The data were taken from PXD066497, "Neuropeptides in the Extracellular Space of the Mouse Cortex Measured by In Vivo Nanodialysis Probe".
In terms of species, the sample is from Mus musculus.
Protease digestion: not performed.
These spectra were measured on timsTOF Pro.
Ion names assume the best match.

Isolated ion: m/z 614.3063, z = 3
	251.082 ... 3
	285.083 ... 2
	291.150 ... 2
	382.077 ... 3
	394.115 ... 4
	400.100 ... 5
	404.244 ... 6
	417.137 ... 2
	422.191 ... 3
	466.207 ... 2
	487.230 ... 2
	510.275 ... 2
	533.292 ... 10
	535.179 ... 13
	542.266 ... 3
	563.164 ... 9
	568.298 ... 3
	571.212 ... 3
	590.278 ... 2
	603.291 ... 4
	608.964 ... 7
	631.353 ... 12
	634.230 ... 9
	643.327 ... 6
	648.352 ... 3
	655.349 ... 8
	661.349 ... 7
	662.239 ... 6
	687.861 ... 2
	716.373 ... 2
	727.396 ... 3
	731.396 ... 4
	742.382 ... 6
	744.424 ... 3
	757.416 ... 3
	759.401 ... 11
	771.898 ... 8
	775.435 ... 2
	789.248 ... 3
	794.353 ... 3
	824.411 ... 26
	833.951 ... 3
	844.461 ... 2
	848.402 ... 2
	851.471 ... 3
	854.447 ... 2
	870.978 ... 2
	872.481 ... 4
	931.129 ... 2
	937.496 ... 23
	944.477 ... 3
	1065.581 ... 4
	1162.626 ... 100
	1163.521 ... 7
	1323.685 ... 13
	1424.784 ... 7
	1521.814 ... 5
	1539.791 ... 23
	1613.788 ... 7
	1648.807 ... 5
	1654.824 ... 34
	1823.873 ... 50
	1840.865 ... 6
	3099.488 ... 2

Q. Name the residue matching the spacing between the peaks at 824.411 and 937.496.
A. Here the gap is 113.085, a match for leucine or isoleucine (L/I) with its residue mass of 113.084.

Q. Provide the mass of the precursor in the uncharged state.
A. Mass (neutral) 1839.897 Da, computed as (m/z − 1.00728) × 3.

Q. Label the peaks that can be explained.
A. 1162.63: y10, 1654.82: y14, 824.41: y7, 937.50: y8, 1539.79: y13, 631.35: y11++, 759.40: internal PKLYEQ, 533.29: y9++, 1163.52: b9-NH3, 1424.78: y12, 661.35: y6, 404.24: y4, 643.33: y6-H2O, 1521.81: y13-H2O, 1065.58: y9, 417.14: b3

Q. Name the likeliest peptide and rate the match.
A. WDDYVPKLYEQLSGK
Match confidence: secure, 99%

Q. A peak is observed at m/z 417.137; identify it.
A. m/z 417.137, ion b3, the first 3 residues (WDD), charge 1+.

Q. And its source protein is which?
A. Phosphatidylethanolamine-binding protein 1 (Pebp1, P70296), residues 173 to 187.